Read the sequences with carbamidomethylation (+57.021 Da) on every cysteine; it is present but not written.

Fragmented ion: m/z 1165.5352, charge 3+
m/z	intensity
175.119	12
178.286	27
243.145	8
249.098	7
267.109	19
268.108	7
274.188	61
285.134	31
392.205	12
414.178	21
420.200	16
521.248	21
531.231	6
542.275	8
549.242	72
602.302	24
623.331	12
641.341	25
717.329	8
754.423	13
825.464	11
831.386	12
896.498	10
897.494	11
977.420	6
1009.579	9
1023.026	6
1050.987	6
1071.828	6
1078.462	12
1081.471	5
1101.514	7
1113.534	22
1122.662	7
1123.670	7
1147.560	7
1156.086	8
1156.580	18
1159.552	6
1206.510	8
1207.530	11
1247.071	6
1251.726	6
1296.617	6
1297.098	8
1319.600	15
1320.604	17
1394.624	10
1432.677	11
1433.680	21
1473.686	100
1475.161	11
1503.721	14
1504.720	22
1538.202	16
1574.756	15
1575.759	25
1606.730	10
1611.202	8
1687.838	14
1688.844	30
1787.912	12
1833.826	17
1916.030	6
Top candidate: GPQHEPAGEVGSFPRDPGGLDELAMTEMEADVR
Reliability: high
Other possibilities: none close
Formula: C147H228N42O53S2
Intensity explained: 44%
Cleavages seen: 12 of 32
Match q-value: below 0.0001
Measured neutral mass: 3493.584 Da
Fragment annotation: {"y28^2+": 1473.686, "b5": 549.242, "y2": 274.188, "b11-H2O^2+": 521.248, "internal HE": 267.109, "y17": 1833.826, "b4": 420.200, "y29^2+": 1538.202, "a4": 392.205, "y1": 175.119, "b16^2+": 831.386, "y12": 1394.624, "y30^2+": 1606.730, "b31^2+": 1611.202, "b7": 717.329, "y20^2+": 1101.514, "internal HE-H2O": 249.098, "y24^2+": 1296.617, "b21^2+": 1050.987, "b5-H2O": 531.231, "y23^2+": 1247.071, "y9": 1081.471}

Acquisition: Organism: Mus musculus. Sample conditions: material: chromatoid body from testis; genotype: control (Smg6 floxed, Ngn3-Cre negative); extract: DDX4 immunoprecipitation (chromatoid body isolation). The enzyme used for digestion was trypsin. The instrument was LTQ Orbitrap Elite, and the fragmentation method was HCD.